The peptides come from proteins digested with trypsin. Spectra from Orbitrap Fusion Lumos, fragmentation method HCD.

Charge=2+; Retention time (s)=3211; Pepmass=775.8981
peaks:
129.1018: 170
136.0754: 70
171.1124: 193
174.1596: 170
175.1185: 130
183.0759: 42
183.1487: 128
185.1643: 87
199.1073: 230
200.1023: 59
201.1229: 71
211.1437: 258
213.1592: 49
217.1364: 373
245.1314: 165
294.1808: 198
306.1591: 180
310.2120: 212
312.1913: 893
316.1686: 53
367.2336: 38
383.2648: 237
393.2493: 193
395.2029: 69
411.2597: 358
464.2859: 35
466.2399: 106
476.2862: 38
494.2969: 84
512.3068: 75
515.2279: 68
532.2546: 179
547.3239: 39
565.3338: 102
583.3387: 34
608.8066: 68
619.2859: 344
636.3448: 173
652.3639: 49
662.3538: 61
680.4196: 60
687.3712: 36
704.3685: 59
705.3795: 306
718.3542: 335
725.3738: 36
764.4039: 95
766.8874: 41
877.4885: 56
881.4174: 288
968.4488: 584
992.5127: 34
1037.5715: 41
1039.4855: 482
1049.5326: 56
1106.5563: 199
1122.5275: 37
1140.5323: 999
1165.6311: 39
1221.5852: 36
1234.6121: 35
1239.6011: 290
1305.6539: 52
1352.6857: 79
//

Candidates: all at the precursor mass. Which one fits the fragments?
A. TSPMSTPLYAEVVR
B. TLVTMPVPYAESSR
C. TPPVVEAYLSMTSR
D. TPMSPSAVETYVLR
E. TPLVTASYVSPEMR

Option: E; peptide: TPLVTASYVSPEMR.

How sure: 99%
Peak identities: 1140.5323 y10 | 312.1913 b3 | 968.4488 y8 | 1039.4855 y9 | 411.2597 b4 | 619.2859 y5 | 718.3542 y6 | 1239.6011 y11 | 881.4174 y7 | 211.1437 internal PL | 383.2648 a4 | 199.1073 b2 | 310.2120 internal PLV | 294.1808 b3-18 | 171.1124 a2 | 393.2493 b4-18 | 306.1591 y2 | 532.2546 y4 | 175.1185 y1 | 183.1487 internal PL-28 | 565.3338 b6-18 | 185.1643 internal LV-28 | 494.2969 b5-18 | 1352.6857 y12 | 512.3068 b5 | 201.1229 internal VT | 136.0754 Imm-Y | 515.2279 y4-17 | 652.3639 b7-18 | 213.1592 internal LV | 766.8874 prec-18^2 | 1122.5275 y10-18 | 1221.5852 y11-18 | 725.3738 y13^2 | 583.3387 b6